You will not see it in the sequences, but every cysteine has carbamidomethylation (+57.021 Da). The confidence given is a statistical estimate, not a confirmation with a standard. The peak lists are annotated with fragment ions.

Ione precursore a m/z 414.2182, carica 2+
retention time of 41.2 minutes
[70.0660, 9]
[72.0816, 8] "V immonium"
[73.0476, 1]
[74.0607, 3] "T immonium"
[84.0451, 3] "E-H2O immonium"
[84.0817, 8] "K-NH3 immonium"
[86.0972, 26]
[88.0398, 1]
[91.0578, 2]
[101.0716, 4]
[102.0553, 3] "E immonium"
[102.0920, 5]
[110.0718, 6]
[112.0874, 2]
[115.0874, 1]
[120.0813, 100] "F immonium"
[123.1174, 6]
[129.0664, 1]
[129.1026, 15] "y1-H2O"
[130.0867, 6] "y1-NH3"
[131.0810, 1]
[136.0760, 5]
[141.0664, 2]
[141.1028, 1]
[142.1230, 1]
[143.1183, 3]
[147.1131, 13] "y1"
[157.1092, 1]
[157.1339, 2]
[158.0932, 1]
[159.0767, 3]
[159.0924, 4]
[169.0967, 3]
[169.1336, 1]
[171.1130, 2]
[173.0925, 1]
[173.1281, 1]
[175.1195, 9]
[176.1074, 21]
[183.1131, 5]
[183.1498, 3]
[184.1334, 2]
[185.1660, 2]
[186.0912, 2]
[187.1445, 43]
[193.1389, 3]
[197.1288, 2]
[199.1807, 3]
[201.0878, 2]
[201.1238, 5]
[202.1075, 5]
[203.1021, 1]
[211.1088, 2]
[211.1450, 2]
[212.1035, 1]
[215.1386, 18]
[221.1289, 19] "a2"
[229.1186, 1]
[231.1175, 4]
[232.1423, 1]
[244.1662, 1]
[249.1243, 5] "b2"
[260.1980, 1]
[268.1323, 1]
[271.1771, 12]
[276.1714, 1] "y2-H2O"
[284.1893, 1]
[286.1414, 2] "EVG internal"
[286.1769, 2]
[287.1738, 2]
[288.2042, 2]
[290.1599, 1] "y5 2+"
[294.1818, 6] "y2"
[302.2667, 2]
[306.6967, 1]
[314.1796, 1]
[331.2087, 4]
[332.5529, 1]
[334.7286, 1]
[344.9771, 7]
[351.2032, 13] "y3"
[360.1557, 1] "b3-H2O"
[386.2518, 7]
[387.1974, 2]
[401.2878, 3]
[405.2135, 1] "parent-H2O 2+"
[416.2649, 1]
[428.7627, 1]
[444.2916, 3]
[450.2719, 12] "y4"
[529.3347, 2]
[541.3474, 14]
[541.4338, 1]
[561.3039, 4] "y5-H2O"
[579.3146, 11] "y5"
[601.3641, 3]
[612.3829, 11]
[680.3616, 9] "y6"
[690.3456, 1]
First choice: FTEVGFK
ID confidence: confident
Mods: none; Mass error: -0.8 ppm; Explained intensity: 43%; Cleavages seen: 6 of 6; Protein: Uncharacterized protein (Esi_0062_0007, D8LR21); Location: 283-289; Species: Ectocarpus siliculosus; Residues the ladder does not order: none
Likely co-fragmented peptide: TIAPIVGR, 2+, precursor 413.76. Ions: 175.1195 [y1] | 215.1386 [b2] | 232.1423 [y2] | 286.1769 [b3] | 331.2087 [y3] | 444.2916 [y4] | 541.3474 [y5] | 612.3829 [y6]

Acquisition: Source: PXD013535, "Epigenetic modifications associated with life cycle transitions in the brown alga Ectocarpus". The sample analysed here came from Ectocarpus siliculosus. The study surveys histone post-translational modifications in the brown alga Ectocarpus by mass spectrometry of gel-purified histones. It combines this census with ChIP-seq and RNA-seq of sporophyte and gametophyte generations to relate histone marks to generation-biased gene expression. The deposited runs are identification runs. Sample details: strain: Ec32; material: histones from isolated nuclei; extract: acid-extracted histones, SDS-PAGE gel band, protease digest. Enzymatic digestion was performed using trypsin. Measured on Q Exactive HF-X (HCD).